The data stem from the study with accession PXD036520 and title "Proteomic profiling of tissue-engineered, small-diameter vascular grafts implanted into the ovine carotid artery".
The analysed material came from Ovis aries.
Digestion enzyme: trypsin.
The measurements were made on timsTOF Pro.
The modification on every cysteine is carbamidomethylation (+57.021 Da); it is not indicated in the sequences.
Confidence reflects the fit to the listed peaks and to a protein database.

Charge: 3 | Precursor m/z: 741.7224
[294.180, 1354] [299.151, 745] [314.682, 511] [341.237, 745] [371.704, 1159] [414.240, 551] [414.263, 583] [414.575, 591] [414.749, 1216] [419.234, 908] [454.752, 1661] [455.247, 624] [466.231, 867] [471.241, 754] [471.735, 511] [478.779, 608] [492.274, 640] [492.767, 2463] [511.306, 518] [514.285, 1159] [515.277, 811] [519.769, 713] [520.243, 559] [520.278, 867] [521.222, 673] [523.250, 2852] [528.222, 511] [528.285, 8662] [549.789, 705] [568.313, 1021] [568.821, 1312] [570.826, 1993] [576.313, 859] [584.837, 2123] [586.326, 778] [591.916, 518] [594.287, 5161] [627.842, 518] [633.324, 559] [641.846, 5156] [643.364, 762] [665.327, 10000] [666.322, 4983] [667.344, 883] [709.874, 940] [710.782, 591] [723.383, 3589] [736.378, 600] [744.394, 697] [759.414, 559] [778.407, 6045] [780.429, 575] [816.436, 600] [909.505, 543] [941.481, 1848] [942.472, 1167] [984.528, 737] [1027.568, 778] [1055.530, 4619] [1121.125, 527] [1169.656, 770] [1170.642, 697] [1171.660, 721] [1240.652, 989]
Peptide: FPNRLNLEAINYLAAGGDFK
Confidence in the match: very strong
Lower-ranked matches: none close
Modifications: none
Elemental formula: C102H155N27O29
Calculated monoisotopic mass: 2222.1484 Da
Precursor error: -1.4 ppm
Explained intensity: 63%
Backbone bonds with an ion: 13 of 19
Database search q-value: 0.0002
Observed mass: 2222.145 Da
Stretches of unproven order: F1-R4, L7-E8, G17-D18, F19-K20
Marked peaks:
m/z 294.18: y2
m/z 314.68: b5^2
m/z 371.70: b6^2
m/z 419.23: b7-H2O^2
m/z 466.23: y4
m/z 471.24: y9^2
m/z 492.77: b8^2
m/z 515.28: b4
m/z 519.77: b9-NH3^2
m/z 523.25: y5
m/z 528.29: b9^2
m/z 576.31: b10-NH3^2
m/z 584.84: b10^2
m/z 594.29: y6
m/z 633.32: b11-NH3^2
m/z 641.85: b11^2
m/z 665.33: y7
m/z 723.38: b12^2
m/z 778.41: y8
m/z 941.48: y9
m/z 984.53: b8
m/z 1055.53: y10